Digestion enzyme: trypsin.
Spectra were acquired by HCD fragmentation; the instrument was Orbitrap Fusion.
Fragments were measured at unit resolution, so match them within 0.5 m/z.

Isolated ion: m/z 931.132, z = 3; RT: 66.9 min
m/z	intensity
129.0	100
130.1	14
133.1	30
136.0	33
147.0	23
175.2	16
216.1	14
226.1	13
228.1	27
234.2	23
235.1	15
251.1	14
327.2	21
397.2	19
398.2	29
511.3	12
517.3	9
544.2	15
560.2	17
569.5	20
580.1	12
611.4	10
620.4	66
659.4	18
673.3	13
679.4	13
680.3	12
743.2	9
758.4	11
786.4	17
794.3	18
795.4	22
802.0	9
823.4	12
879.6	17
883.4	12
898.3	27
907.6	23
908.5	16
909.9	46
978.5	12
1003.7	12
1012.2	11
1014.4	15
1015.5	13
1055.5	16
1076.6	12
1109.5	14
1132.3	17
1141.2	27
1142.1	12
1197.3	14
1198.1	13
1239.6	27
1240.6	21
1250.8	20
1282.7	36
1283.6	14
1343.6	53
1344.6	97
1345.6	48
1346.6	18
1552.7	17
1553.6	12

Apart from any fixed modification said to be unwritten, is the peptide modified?
The answer is yes: oxidation on M8.

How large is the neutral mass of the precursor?
Subtract 1.00728 from the m/z and multiply the result by 3: 2790.374 Da.

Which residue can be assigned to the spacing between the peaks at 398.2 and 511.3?
The match is leucine or isoleucine (L/I): gap 113.1, residue mass 113.1.

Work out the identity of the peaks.
147.0 (y_1 +K), 234.2 (y_2 +S), 397.2 (y_3 +Y), 544.2 (y_4 +F), 673.3 (y_5 +E), 786.4 (y_6 +I), 1014.4 (y_8 +EV), 1239.6 (y_10 +PK), 620.4 (y_10^2), 1012.2 (y_17^2), 1076.6 (y_18^2 +E), 1141.2 (y_19^2 +E), 1282.7 (y_22^2 +GLI), 228.1 (b_2 +VK), 398.2 (b_4 +GL), 511.3 (b_5 +I), 1552.7 (b_14), 1003.7 (b_18^2), 129.0 (y_1-18), 216.1 (y_2-18), 898.3 (y_23^3 or b_8-18), 136.0 (immonium Y), 1015.5 (y_8 13C), 1240.6 (y_10 13C), 1553.6 (b_14 13C)

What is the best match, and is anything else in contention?
VKGLIEEM[Oxidation]ASAYEDPKEVIEFYSK (prob. 99%)

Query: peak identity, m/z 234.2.
The signal at m/z 234.2 is annotated y_2: the last 2 residues (SK), charge 1+.